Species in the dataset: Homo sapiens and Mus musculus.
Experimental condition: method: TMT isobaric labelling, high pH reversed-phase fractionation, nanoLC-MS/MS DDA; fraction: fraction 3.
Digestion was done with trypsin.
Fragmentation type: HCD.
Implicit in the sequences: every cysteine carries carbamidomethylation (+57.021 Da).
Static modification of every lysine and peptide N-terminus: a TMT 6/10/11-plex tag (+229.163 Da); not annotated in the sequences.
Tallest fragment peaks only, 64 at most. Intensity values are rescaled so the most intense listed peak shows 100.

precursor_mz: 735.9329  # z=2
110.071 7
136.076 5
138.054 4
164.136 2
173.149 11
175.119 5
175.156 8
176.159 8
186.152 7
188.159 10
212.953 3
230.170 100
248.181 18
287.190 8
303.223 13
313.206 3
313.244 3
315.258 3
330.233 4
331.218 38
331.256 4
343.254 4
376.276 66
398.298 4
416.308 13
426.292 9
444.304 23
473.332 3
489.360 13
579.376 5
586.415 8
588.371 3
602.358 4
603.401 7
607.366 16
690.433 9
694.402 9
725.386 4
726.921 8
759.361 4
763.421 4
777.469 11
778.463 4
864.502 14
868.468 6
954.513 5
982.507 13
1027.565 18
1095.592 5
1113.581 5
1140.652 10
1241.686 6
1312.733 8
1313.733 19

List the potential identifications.
#1 TIYSSSNLK | high

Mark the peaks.
Imm-Y at 136.076, intact tag at 230.170, a1 at 303.223, b1 at 331.218, y1 at 376.276, a2 at 416.308, b2-H2O at 426.292, b2 at 444.304, y2 at 489.360, a3 at 579.376, y3 at 603.401, b3 at 607.366, y4 at 690.433, b4 at 694.402, precursor-H2O^2 at 726.921, b5-H2O at 763.421, y5 at 777.469, y6 at 864.502, b6 at 868.468, a7 at 954.513, b7 at 982.507, y7 at 1027.565, b8 at 1095.592, y8 at 1140.652

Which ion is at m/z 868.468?
The signal at m/z 868.468 is annotated b6: the first 6 residues (TIYSSS), charge 1+.

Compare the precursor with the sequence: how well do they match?
The calculated m/z equals 735.9320; accordingly, the error equals +1.2 ppm.

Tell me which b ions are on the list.
b1, b2, b3, b4, b6, b7 and b8.